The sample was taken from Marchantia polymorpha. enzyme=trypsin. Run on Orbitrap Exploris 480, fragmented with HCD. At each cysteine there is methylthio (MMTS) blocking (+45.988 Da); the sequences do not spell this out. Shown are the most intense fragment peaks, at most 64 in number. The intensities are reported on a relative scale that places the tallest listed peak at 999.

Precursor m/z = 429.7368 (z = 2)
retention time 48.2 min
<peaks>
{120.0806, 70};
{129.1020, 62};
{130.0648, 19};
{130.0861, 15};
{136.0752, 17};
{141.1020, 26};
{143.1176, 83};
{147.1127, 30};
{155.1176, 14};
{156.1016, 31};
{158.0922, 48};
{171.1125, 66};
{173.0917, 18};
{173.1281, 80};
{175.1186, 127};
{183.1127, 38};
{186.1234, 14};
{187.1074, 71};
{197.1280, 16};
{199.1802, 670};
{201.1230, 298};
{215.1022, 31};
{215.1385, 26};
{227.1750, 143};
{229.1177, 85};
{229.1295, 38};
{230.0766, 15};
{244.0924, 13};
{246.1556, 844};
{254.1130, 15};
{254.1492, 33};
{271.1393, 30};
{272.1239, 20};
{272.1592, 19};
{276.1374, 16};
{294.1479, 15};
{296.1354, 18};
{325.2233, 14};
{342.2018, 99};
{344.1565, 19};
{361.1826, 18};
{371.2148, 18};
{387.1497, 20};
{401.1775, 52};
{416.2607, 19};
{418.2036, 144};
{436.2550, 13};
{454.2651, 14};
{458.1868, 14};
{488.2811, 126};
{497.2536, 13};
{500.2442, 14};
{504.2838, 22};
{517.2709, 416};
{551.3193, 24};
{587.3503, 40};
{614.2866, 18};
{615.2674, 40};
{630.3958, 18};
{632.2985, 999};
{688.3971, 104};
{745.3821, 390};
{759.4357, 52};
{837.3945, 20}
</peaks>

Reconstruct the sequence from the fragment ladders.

Given a precursor m/z of 429.7368 and a charge of 2+, the neutral mass equals 857.459 Da.

The y series is read from the C-terminus and starts from water plus a proton (19.018):
y1 175.1186: +156.1008 = R
y2 246.1556: +71.0370 = A
y3 361.1826: +115.0270 = D
y4 418.2036: +57.0210 = G
y5 517.2709: +99.0673 = V
y6 632.2985: +115.0276 = D
y7 745.3821: +113.0836 = L/I
Taking the last y ion from MH+ leaves 113.08 = L/I

b-ion ladder, read starting at the N-terminus, from a single proton (1.007):
b2 227.1750: +226.1677 = tentatively L/I + L/I
b3 342.2018: +115.0268 = D

Peptide: ILDVGDAR | calculated mass: 857.461 Da. Note that the steps do not separate L from I.

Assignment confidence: 99%
Explained peaks:
y1-NH3	158.0922
y1	175.1186
int. DV-CO	187.1074
a2	199.1802
int. LD-CO	201.1230
int. DV	215.1022
b2	227.1750
int. LD	229.1177
y2-NH3	229.1295
int. GDA	244.0924
y2	246.1556
int. DVG	272.1239
b3	342.2018
y3-NH3	344.1565
y3	361.1826
int. DVGD	387.1497
y4-NH3	401.1775
y4	418.2036
y5-NH3	500.2442
y5	517.2709
y6-H2O	614.2866
y6-NH3	615.2674
y6	632.2985
y7	745.3821